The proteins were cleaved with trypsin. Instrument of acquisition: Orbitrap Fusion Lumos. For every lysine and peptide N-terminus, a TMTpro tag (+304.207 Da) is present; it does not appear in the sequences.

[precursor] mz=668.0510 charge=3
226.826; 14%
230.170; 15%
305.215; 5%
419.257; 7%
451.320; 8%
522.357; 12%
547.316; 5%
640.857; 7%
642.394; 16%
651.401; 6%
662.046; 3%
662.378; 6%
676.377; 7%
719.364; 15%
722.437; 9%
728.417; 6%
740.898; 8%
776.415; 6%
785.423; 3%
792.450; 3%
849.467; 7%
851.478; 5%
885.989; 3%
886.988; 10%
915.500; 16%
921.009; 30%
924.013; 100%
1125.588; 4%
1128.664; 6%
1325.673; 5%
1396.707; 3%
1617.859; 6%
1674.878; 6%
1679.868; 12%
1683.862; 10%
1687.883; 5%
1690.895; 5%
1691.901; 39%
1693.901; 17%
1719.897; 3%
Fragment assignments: 642.394 -> y(6)(2+), 719.364 -> b(4), 522.357 -> y(2), 722.437 -> y(4), 740.898 -> b(8)(2+), 451.320 -> y(1), 640.857 -> b(6)(2+), 419.257 -> b(1), 676.377 -> b(7)(2+), 776.415 -> b(9)(2+), 662.378 -> prec-17(3+), 728.417 -> y(8)(2+), 651.401 -> y(3), 305.215 -> whole tag, 851.478 -> y(5), 547.316 -> b(2), 662.046 -> prec-18(3+), 792.450 -> y(9)(2+)
Putative peptide: NQGDKEAEAK
Assignment confidence: 0.99
PTMs: only the fixed ones
Calculated mass: 2001.1313 Da
Precursor error: -0.0 ppm
Matched intensity: 30%
Cleavages seen: 8 of 9
Measured neutral mass: 2001.131 Da